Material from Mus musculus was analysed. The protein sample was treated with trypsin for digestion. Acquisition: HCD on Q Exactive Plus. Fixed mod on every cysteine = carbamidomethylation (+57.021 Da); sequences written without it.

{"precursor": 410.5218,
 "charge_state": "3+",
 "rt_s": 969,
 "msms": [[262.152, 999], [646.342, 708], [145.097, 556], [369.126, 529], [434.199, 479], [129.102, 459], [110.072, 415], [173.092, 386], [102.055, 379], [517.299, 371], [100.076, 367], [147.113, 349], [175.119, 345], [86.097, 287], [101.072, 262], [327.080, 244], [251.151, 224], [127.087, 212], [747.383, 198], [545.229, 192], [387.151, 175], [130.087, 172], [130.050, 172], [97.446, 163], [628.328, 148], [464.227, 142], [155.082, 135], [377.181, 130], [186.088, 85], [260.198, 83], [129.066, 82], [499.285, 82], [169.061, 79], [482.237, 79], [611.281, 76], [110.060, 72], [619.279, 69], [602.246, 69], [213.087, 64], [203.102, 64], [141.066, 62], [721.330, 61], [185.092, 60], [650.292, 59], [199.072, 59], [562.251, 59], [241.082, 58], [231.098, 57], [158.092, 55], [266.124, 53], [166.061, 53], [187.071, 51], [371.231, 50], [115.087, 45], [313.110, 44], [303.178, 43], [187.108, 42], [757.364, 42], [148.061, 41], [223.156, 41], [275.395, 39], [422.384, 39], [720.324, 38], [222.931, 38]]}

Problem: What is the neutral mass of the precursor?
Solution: Neutral mass: 1228.544 Da; formula: (m/z − 1.00728) × 3.

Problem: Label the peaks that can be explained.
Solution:
262.152 y2
434.199 y4
110.072 H immonium
102.055 E immonium
175.119 y1
86.097 L/I immonium
101.072 Q immonium
251.151 b2
545.229 y5-NH3
464.227 b5-H2O
377.181 y3
482.237 b5
611.281 b6
619.279 y6
650.292 b7-H2O
158.092 y1-NH3
223.156 a2

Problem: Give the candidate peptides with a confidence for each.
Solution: LHSGSEGQGDSR (prob. 0.99)